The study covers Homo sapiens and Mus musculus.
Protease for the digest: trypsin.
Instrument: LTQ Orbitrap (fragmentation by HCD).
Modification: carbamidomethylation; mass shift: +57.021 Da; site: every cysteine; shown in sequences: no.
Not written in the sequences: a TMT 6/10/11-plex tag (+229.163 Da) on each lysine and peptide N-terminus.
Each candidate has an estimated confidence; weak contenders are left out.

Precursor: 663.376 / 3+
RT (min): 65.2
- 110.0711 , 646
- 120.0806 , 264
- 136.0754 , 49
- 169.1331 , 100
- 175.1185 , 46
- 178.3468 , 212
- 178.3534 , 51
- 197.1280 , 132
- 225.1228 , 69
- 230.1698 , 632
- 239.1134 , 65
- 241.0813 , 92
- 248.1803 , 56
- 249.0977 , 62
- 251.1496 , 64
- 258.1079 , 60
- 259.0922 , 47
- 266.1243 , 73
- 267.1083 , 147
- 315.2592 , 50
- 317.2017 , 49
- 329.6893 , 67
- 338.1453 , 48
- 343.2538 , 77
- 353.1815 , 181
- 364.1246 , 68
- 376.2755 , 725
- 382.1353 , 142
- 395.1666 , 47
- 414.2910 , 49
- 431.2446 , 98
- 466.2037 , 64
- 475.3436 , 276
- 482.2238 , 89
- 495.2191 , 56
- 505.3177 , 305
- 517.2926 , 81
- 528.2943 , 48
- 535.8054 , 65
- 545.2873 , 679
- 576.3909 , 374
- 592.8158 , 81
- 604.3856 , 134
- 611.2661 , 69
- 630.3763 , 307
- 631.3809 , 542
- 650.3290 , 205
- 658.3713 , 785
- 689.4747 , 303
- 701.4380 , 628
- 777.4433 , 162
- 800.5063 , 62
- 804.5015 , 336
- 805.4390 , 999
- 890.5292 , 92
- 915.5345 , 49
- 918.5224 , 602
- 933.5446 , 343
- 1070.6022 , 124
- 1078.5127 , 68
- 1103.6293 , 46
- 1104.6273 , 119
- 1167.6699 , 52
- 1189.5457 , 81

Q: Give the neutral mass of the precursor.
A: 1987.106 Da, obtained as 3 × (m/z − 1.00728).

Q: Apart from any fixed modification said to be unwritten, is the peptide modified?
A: No reportable modification.

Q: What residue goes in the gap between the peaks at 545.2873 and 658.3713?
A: A difference of 113.0840 is observed; it matches leucine or isoleucine (L/I), residue mass 113.0841.

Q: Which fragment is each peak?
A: 110.0711 = imm H, 120.0806 = imm F, 230.1698 = tag ion, 239.1134 = int(HE-CO), 249.0977 = int(HE-H2O), 251.1496 = int(LH), 267.1083 = int(HE), 317.2017 = b1, 364.1246 = int(HED-H2O), 376.2755 = y1, 382.1353 = int(HED), 431.2446 = b2, 475.3436 = y2, 495.2191 = int(LHED), 517.2926 = a3, 528.2943 = b7(2+), 535.8054 = y7(2+), 545.2873 = b3, 576.3909 = y3, 592.8158 = b8(2+), 630.3763 = a4, 650.3290 = b9(2+), 658.3713 = b4, 689.4747 = y4, 777.4433 = a5, 804.5015 = y5, 805.4390 = b5, 890.5292 = a6, 915.5345 = y6-H2O, 918.5224 = b6, 933.5446 = y6, 1070.6022 = y7

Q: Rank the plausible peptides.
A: SNNIFLHEDLTVK (secure, 99%)

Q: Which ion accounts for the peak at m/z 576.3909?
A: The annotation at m/z 576.3909 is y3, which stands for the last 3 residues (TVK), charge 1+.